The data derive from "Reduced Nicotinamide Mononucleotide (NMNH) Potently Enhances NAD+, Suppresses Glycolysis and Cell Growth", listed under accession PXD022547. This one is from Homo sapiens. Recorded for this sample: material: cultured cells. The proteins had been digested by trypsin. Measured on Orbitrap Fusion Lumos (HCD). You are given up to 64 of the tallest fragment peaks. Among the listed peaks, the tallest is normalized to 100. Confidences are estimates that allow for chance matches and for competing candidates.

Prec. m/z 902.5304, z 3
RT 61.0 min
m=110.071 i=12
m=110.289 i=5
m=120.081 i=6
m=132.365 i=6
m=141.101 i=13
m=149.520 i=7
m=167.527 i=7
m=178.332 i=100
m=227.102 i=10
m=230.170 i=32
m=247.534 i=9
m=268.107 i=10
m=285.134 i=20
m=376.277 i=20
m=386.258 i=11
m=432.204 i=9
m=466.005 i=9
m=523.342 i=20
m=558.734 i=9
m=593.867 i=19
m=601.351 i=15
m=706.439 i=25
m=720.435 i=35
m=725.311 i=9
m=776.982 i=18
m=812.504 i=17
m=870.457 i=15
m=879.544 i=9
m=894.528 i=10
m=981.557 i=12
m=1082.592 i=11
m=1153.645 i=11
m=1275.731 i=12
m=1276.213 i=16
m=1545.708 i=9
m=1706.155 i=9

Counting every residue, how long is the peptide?
The peptide is 21 residues long.

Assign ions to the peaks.
m/z 376.277: y1
m/z 523.342: y2
m/z 894.528: y7
m/z 981.557: y8
m/z 1082.592: y9
m/z 1153.645: y10
m/z 386.258: b2
m/z 601.351: b4
m/z 593.867: b7^2
m/z 720.435: b10^2
m/z 776.982: b11^2
m/z 812.504: b12^2
m/z 120.081: immonium F
m/z 230.170: cleaved tag

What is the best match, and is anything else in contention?
1) (+229.16)-GVSQVK(+229.16)EGPVLATSSGAGVFK(+229.16) | 0.99

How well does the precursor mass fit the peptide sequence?
Since the calculated m/z is 902.5317, the error works out to -1.4 ppm.

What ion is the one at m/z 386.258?
m/z 386.258 corresponds to b2, i.e. the first 2 residues (GV), charge 1+.

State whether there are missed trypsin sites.
The missed-cleavage count is 1, with no cut after K6.

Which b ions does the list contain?
b2, b4, b7, b10, b11 and b12.